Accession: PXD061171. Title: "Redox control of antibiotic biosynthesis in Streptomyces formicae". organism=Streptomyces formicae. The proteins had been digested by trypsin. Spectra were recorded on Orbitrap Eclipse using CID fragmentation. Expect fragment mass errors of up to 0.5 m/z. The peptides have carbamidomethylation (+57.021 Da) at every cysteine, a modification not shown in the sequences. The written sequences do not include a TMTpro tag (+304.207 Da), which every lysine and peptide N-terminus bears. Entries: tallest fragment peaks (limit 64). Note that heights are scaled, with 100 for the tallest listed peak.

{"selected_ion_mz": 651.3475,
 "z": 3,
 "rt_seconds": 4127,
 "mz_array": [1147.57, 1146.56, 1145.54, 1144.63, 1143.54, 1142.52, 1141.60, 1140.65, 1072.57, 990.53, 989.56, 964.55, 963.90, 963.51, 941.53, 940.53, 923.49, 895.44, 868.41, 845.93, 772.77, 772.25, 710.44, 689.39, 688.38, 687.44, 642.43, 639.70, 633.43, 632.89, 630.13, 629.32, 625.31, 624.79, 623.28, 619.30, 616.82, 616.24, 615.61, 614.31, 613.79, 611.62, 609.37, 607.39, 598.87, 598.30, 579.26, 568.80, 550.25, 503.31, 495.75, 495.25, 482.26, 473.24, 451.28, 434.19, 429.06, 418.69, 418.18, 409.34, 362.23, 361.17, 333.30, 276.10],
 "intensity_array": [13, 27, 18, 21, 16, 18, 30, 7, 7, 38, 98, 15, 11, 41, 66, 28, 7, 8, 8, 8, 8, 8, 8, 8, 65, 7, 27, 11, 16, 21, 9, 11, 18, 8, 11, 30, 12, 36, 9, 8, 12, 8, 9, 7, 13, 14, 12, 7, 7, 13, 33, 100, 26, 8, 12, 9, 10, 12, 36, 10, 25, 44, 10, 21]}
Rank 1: PTGQFQPGQQGLFSR
ID confidence: 75%
Precursor neutral mass: 1951.021 Da
Matched peaks:
* 579.26 = y5
* 418.18 = y7++
* 989.56 = y9
* 495.25 = y9++
* 632.89 = y11++
* 503.31 = b2
* 688.38 = b4
* 963.51 = b6
* 623.28 = b9++
* 687.44 = b10++
* 772.77 = b12++
* 845.93 = b13++
* 614.31 = b9-H2O++
* 409.34 = y3 or y7-H2O++
* 689.39 = b4 13C
* 990.53 = y9 13C